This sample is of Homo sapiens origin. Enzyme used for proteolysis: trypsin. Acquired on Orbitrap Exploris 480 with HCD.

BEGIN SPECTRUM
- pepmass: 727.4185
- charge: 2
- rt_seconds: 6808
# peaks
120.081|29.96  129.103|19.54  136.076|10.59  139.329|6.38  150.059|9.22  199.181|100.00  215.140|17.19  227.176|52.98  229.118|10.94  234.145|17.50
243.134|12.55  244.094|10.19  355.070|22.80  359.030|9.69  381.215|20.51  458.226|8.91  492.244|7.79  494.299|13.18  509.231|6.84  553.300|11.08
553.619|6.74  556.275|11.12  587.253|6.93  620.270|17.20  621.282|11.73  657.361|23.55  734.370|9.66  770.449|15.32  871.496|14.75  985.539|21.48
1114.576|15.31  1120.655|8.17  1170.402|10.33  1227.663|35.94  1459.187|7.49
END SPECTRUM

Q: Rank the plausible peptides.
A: IILENTIYLFSK
Match probability: 99%

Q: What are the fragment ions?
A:
m/z 120.08: F immonium
m/z 129.10: y(1)-H2O
m/z 136.08: Y immonium
m/z 199.18: a(2)
m/z 215.14: internal-TI
m/z 227.18: b(2)
m/z 234.15: y(2)
m/z 243.13: internal-LE
m/z 244.09: internal-EN
m/z 381.22: y(3)
m/z 458.23: internal-LENT
m/z 492.24: internal-NTIY
m/z 494.30: y(4)
m/z 657.36: y(5)
m/z 770.45: y(6)
m/z 871.50: y(7)
m/z 985.54: y(8)
m/z 1114.58: y(9)
m/z 1227.66: y(10)